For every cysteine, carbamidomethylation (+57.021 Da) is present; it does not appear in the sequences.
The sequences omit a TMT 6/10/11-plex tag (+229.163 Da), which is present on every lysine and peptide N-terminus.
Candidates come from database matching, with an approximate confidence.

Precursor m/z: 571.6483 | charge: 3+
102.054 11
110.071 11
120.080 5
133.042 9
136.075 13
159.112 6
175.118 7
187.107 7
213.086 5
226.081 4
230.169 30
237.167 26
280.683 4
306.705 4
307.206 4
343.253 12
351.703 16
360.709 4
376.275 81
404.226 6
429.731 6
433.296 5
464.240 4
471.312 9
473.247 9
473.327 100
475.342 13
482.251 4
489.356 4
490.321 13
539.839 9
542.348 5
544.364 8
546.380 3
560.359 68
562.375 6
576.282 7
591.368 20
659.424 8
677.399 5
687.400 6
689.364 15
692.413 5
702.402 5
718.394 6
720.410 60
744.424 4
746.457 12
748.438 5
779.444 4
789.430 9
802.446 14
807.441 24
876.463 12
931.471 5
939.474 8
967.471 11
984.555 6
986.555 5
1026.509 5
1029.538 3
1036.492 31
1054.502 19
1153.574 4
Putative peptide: LFTESCSVSPK
Posterior probability: 0.99
Competing matches: -
Calculated mass: 1711.9221 Da | Mass error: +0.6 ppm | Intensity explained: 71% | Backbone bonds with an ion: 10 of 10 | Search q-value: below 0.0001 | Organism: Felis catus | Measured neutral mass: 1711.923 Da | Order taken from the database: none
Fragment ions:
102.054 11 E immonium
110.071 11 unassigned
120.080 5 F immonium
133.042 9 C(cam) immonium
136.075 13 unassigned
159.112 6 int(SV-CO)
175.118 7 unassigned
187.107 7 int(SV)
213.086 5 unassigned
226.081 4 unassigned
230.169 30 whole tag
237.167 26 y2²⁺
280.683 4 y3²⁺
306.705 4 unassigned
307.206 4 unassigned
343.253 12 b1
351.703 16 unassigned
360.709 4 unassigned
376.275 81 y1
404.226 6 unassigned
429.731 6 unassigned
433.296 5 unassigned
464.240 4 unassigned
471.312 9 unassigned
473.247 9 unassigned
473.327 100 y2
475.342 13 unassigned
482.251 4 unassigned
489.356 4 unassigned
490.321 13 b2
539.839 9 unassigned
542.348 5 y3-H2O
544.364 8 unassigned
546.380 3 unassigned
560.359 68 y3
562.375 6 unassigned
576.282 7 unassigned
591.368 20 b3
659.424 8 y4
677.399 5 unassigned
687.400 6 unassigned
689.364 15 unassigned
692.413 5 a4
702.402 5 b4-H2O
718.394 6 unassigned
720.410 60 b4
744.424 4 unassigned
746.457 12 y5
748.438 5 unassigned
779.444 4 a5
789.430 9 b5-H2O
802.446 14 unassigned
807.441 24 b5
876.463 12 unassigned
931.471 5 unassigned
939.474 8 a6
967.471 11 b6
984.555 6 unassigned
986.555 5 unassigned
1026.509 5 a7
1029.538 3 unassigned
1036.492 31 b7-H2O
1054.502 19 b7
1153.574 4 b8

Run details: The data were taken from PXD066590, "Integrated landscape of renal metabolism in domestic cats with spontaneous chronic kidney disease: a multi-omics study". Taxonomy: Felis catus. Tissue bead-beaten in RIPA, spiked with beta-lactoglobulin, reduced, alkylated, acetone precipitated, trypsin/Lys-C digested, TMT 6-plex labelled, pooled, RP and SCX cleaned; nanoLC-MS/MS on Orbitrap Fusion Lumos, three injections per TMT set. The sample: material: kidney cortex. The sample was digested using trypsin. Recorded on Orbitrap Fusion Lumos.